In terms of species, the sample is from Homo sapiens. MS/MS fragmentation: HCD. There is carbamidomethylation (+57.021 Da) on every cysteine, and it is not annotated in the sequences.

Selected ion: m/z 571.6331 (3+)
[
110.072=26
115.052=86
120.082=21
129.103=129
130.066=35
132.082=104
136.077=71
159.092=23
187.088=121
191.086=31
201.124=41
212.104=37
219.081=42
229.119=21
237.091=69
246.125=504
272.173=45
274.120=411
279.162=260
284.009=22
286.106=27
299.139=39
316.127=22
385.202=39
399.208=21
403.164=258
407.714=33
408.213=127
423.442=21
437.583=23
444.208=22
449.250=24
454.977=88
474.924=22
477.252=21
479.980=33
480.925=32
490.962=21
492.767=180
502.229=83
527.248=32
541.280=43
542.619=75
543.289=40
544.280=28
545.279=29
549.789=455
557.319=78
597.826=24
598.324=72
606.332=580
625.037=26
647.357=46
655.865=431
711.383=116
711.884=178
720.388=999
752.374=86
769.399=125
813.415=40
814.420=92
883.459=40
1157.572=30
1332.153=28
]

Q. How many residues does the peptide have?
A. A total of 14 residues.

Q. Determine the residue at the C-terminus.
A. Arginine, R.

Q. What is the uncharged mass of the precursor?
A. 1711.877 Da, the result of (m/z minus 1.00728) times 3.

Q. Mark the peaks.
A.
  272.173 y2+
  557.319 y4+
  279.162 y4++
  769.399 y6+
  385.202 y6++
  449.250 y7++
  492.767 y8++
  549.789 y9++
  606.332 y10++
  655.865 y11++
  720.388 y12++
  542.619 y13+++
  274.120 b2+
  403.164 b3+
  502.229 b4+
  752.374 y6-NH3+
  541.280 y9-NH3++
  647.357 y11-NH3++
  711.383 y12-H2O++
  246.125 a2+
  201.124 int(EV-CO)
  229.119 int(EV)
  159.092 immonium W
  711.884 y12-H2O++ 13C

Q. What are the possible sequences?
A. SWEVINSKPDERPR
Confidence in the match: firm, 99%